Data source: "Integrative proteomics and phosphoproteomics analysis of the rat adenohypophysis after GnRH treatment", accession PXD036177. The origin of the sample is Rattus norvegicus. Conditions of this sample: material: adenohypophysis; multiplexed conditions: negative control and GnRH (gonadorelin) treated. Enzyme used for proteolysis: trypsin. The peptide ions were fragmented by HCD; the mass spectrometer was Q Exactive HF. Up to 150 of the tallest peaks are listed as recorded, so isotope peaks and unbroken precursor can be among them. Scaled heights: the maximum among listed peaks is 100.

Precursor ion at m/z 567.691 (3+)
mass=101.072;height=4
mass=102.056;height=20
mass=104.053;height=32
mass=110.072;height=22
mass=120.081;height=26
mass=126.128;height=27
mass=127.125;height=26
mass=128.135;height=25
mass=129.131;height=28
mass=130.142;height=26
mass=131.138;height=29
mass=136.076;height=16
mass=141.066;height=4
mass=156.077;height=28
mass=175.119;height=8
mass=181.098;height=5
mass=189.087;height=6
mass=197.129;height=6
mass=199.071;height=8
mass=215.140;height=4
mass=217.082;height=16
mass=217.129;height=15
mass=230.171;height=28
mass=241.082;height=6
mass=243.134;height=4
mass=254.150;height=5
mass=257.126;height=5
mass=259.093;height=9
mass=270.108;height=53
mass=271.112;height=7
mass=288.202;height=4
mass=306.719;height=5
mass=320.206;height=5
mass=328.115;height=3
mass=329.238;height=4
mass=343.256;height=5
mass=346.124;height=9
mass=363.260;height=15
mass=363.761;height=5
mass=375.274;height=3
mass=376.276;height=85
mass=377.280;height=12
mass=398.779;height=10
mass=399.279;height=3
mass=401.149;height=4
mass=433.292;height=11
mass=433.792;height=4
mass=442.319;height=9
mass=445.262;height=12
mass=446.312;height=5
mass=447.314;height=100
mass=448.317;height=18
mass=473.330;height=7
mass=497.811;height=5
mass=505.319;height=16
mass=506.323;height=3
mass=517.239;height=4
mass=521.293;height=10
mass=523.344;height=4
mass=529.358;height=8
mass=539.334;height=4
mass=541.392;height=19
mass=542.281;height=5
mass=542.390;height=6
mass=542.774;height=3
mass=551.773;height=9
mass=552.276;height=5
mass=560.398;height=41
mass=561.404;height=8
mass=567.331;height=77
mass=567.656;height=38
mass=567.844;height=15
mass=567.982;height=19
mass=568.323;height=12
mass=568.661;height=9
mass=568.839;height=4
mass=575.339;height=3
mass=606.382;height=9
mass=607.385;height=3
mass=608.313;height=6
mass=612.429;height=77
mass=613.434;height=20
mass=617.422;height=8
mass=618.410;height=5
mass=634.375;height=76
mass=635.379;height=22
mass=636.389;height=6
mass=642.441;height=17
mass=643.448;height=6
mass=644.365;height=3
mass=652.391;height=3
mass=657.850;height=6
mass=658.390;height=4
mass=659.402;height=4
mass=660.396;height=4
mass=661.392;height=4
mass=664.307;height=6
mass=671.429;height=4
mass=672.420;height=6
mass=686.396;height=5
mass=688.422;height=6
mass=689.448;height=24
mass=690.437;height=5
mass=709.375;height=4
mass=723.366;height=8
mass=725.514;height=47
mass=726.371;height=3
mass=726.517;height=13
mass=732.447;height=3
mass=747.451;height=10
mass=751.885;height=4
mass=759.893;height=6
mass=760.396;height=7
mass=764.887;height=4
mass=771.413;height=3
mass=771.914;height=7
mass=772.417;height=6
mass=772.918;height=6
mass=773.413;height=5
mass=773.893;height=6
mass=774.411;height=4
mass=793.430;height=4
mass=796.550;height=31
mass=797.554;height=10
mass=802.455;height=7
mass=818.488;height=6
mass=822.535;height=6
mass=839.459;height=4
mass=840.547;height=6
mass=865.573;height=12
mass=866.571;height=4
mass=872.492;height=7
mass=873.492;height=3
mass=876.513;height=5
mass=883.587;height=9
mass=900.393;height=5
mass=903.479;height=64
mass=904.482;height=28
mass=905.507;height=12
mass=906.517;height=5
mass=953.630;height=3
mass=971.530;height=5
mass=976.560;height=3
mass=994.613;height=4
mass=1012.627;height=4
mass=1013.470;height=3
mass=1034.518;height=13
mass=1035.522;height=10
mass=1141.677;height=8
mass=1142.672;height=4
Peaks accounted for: {"376.28": "y1", "447.31": "y2", "560.40": "y3", "689.45": "y4", "818.49": "y5", "905.51": "y6", "976.56": "y7", "329.24": "b1", "442.32": "b2", "541.39": "b3", "612.43": "b4", "725.51": "b5", "796.55": "b6", "883.59": "b7", "1012.63": "b8", "1141.68": "b9", "542.39": "y3-H2O", "671.43": "y4-H2O", "672.42": "y4-NH3", "865.57": "b7-H2O", "994.61": "b8-H2O", "328.12": "internal SEE-H2O", "346.12": "internal SEE", "102.06": "Imm-E", "230.17": "tag ion", "126.13": "reporter ion", "127.13": "reporter ion", "128.14": "reporter ion", "129.13": "reporter ion", "130.14": "reporter ion", "131.14": "reporter ion", "377.28": "y1 M+1", "448.32": "y2 M+1", "561.40": "y3 M+1", "613.43": "b4 M+1", "726.52": "b5 M+1", "797.55": "b6 M+1", "866.57": "b7-H2O M+1", "906.52": "y6 M+1", "1142.67": "b9 M+1"}
Putative peptide: [TMT6plex]-VLVALASEELAK[TMT6plex]
Probability: 99%
Modified residues: a TMT 6/10/11-plex tag on the N-terminus and a TMT 6/10/11-plex tag on K12
Elemental formula: C72[13C]8H139N15[15N]2O22
Calculated mass: 1700.0490 Da
Share of listed intensity explained: 43%
Bond coverage: 11 of 11
Observed mass: 1700.051 Da